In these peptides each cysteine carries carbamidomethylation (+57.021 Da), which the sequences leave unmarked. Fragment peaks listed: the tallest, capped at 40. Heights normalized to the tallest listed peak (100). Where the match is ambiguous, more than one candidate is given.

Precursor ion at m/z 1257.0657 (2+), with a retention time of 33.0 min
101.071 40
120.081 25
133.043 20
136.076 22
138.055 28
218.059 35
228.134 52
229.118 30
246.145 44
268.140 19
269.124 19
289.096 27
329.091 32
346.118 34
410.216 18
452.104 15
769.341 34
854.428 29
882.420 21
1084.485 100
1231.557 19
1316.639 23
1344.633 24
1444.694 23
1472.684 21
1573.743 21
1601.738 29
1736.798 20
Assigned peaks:
- y(2), 246.145
- b(2), 268.140
- b(4), 410.216
- b(7), 769.341
- b(8), 882.420
- b(10), 1084.485
- b(11), 1231.557
- b(12), 1344.633
- b(13), 1472.684
- b(14), 1601.738
- y(2)-H2O, 228.134
- y(2)-NH3, 229.118
- a(8), 854.428
- a(12), 1316.639
- a(13), 1444.694
- a(14), 1573.743
- internal-GC, 218.059
- internal-CQ, 289.096
- internal-QGC, 346.118
- Q immonium, 101.071
- F immonium, 120.081
- C(cam) immonium, 133.043
- Y immonium, 136.076
Assignment: [Gln->pyro-Glu]-QRAACAQLSDFLQEYGTQGCQV
Confidence: 0.90
Modifications: cyclisation to pyroglutamate on the N-terminus; Chemical formula: C105H161N31O37S2; Precursor mass error: +2.3 ppm; Share of listed intensity explained: 86%; Backbone bonds with an ion: 10 of 21; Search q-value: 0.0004; Source protein: C4a anaphylatoxin (LOC100059239, A0A9L0R7H5); Protein positions: 1723-1744; Taxon: Equus caballus; Precursor neutral mass: 2512.117 Da

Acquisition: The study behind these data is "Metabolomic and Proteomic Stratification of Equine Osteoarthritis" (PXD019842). Sample species: Equus caballus. The protease here was trypsin. The spectra were recorded on Q Exactive.